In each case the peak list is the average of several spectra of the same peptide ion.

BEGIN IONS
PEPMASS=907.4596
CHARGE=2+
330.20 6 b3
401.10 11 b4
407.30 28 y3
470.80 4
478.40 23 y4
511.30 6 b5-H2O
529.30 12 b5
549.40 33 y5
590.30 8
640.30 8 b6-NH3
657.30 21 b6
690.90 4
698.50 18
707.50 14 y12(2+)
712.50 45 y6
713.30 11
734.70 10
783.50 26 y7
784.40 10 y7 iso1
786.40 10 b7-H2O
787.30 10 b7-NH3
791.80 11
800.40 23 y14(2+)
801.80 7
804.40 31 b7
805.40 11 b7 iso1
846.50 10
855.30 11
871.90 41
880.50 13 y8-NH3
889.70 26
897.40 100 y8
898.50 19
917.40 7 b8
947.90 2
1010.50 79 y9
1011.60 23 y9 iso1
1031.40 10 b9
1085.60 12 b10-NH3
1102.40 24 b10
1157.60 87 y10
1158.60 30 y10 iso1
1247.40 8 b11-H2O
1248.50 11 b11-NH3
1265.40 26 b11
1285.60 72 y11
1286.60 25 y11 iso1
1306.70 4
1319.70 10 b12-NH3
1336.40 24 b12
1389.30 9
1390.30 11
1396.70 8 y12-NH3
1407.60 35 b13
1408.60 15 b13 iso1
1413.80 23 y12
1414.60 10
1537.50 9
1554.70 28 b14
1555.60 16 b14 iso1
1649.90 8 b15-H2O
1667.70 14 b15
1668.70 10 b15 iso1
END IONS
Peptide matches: {"DVDAQQFINAYAAFLK": "99%"}
Modified residues: none
Matched intensity: 82%
Bond coverage: 14 of 15
Source protein: Small ribosomal subunit protein eS19B (rps1902, P79016)
Stretches of unproven order: D1-V2

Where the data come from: The sample material stems from Schizosaccharomyces pombe. Tandem mass spectra were obtained by CID. Fragment m/z values are accurate only to about 0.5.